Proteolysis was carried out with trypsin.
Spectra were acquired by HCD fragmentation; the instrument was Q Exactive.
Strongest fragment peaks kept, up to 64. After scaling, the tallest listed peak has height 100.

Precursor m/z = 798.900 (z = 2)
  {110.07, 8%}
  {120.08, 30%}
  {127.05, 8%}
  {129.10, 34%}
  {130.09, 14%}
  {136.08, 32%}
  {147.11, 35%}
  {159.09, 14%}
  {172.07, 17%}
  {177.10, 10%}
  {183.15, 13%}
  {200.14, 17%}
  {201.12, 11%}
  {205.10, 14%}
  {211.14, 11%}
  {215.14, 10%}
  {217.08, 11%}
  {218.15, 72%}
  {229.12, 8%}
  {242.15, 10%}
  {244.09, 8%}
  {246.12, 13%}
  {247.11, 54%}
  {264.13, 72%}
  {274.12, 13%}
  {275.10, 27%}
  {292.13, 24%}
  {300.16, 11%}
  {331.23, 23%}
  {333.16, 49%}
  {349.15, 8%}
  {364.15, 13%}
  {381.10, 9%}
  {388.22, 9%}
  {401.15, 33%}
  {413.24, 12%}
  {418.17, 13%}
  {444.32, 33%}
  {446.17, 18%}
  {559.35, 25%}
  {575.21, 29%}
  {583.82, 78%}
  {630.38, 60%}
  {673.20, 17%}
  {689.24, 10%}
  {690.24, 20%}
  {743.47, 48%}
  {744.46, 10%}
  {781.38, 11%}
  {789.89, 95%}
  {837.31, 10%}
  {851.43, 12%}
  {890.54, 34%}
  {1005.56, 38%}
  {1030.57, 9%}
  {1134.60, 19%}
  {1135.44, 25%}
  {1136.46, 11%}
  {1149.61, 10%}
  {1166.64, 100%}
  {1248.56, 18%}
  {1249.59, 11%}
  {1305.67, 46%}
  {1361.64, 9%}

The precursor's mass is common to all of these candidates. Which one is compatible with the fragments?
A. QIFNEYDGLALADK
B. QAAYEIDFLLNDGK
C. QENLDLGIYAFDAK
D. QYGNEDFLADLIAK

The answer is QYGNEDFLADLIAK, option D.

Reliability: 0.99
Fragment annotation: 120.08: F immonium, 129.10: y1-H2O+, 130.09: y1-NH3+, 136.08: Y immonium, 147.11: y1+, 172.07: internal GN, 200.14: y2-H2O+, 201.12: y2-NH3+, 218.15: y2+, 229.12: internal DL, 244.09: internal NE, 264.13: a2+, 274.12: b2-H2O+, 275.10: b2-NH3+, 292.13: b2+, 300.16: internal LAD, 331.23: y3+, 349.15: b3+, 413.24: internal LADL, 444.32: y4+, 446.17: b4-NH3+, 559.35: y5+, 575.21: b5-NH3+, 630.38: y6+, 690.24: b6-NH3+, 743.47: y7+, 789.89: p-H2O++, 837.31: b7-NH3+, 890.54: y8+, 1005.56: y9+, 1134.60: y10+, 1136.46: b10-NH3+, 1248.56: b11-H2O+, 1305.67: y12+, 1361.64: b12-H2O+